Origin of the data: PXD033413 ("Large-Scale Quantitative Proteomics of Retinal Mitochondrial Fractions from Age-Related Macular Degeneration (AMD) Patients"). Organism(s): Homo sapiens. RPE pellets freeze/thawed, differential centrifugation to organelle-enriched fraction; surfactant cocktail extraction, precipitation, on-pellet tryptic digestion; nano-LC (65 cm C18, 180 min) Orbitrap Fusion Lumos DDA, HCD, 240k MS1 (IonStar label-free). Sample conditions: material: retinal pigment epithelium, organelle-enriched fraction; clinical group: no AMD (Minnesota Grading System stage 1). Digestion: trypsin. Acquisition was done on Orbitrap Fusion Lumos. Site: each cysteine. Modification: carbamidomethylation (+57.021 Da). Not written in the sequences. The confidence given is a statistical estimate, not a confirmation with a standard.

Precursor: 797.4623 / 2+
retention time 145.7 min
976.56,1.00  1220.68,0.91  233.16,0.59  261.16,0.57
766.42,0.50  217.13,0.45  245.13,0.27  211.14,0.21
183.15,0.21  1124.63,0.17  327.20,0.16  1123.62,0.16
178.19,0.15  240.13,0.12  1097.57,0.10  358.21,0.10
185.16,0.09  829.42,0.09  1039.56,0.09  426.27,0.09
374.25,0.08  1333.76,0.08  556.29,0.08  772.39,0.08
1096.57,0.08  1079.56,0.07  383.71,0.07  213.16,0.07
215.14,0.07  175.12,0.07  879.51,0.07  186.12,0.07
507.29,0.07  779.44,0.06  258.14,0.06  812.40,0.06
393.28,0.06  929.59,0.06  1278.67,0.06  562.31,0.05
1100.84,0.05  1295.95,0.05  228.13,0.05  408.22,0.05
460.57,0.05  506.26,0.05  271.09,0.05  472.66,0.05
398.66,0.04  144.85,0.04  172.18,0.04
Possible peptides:
1) LFLPFPLPLFAYR: near certain
Formula: C84H120N16O15
Calculated monoisotopic mass: 1592.9119 Da
Precursor error: -1.2 ppm
Matched intensity: 71%
Backbone bonds with an ion: 8 of 12
Protein: NADH dehydrogenase [ubiquinone] 1 alpha subcomplex subunit 9, mitochondrial (NDUFA9, Q16795)
Position in protein: 287-299
Observed mass: 1592.910 Da
Stretches of unproven order: L1-F2, P8-L9, F10-Y12
Peak assignments: 175.12 y1 | 556.29 y4 | 766.42 y6 | 383.71 y6++ | 879.51 y7 | 976.56 y8 | 1123.62 y9 | 562.31 y9++ | 1220.68 y10 | 1333.76 y11 | 261.16 b2 | 374.25 b3 | 233.16 a2 | 183.15 internal-LP-CO | 211.14 internal-LP | 217.13 internal-PF-CO | 245.13 internal-PF | 358.21 internal-FLP | 1124.63 y9 isotope